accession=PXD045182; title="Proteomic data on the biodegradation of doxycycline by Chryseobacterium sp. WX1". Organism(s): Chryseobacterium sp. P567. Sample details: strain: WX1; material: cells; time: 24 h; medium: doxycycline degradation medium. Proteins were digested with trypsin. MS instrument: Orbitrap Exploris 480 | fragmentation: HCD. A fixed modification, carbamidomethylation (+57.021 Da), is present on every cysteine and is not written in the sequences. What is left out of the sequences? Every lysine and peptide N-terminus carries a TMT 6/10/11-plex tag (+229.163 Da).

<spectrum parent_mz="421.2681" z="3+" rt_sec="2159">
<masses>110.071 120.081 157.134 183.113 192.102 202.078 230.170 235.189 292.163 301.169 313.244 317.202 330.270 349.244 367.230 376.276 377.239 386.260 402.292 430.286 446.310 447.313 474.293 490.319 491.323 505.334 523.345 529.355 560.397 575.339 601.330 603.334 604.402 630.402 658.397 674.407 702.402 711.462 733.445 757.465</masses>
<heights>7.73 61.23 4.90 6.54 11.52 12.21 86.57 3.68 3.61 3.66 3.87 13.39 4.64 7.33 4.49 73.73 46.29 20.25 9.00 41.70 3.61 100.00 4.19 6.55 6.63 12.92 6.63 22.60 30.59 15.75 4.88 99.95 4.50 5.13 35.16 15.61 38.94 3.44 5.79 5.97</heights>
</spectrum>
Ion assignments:
376.276	y1 +K
447.313	y2 +A
560.397	y3 +L
377.239	b1 +F
474.293	b2 +P
603.334	b3 +E
702.402	b4 +V
430.286	y2-NH3
349.244	a1
575.339	a3
674.407	a4
120.081	Imm-F
230.170	cleaved tag
What it could be:
1. FPEVLAK (99%)
Modified residues: only the fixed ones | Elemental formula: C55[13C]8H102N10[15N]2O14 | Error: -1.8 ppm | Matched intensity: 73% | Bond coverage: 6 of 6 | Order not shown by the fragments: none